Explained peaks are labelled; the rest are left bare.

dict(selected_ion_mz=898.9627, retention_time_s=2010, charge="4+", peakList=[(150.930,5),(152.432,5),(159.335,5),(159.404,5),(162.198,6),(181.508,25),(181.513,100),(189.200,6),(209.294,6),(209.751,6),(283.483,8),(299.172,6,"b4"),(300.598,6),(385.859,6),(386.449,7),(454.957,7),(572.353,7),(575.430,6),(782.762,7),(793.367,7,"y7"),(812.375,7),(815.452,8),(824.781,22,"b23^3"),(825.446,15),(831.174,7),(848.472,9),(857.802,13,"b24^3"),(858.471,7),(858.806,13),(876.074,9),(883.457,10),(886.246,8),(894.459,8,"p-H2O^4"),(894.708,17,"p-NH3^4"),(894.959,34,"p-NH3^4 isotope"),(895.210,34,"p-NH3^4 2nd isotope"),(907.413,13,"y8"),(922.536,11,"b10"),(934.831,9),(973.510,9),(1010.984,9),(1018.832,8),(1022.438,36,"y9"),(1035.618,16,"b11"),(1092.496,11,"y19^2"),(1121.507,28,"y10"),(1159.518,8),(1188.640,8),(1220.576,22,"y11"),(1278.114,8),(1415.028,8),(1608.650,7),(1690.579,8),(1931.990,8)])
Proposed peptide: AAVGLKPDGLIFVKENIC[Carbamidomethyl]KDGFVVDNDDSSLTR
Confidence in the match: 90%
Modifications: carbamidomethylation on C18 | Elemental formula: C157H254N42O52S | Mass error: -0.7 ppm | Backbone bonds with an ion: 9 of 32 | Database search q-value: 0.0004 | Species: Chlamydomonas reinhardtii | Measured neutral mass: 3591.822 Da | Order not shown by the fragments: A1-G4, L5-L10, F12-K14, E15-F22, D27-R33

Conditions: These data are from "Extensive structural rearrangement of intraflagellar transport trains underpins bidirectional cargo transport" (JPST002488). organism=Chlamydomonas reinhardtii. Sample conditions: strain: CC-4422 (dhc1b-3, mt+); genotype: dhc1b-3 temperature-sensitive dynein-2 heavy chain mutant; material: cilia; treatment: 34 °C for 10 hours, in situ DSSO cross-linking; medium: Tris-acetate-phosphate (TAP); extract: DSSO cross-linked peptides, size exclusion chromatography fraction; fraction: SEC A4. The protein sample was treated with trypsin for digestion. Spectra were acquired on Orbitrap Eclipse.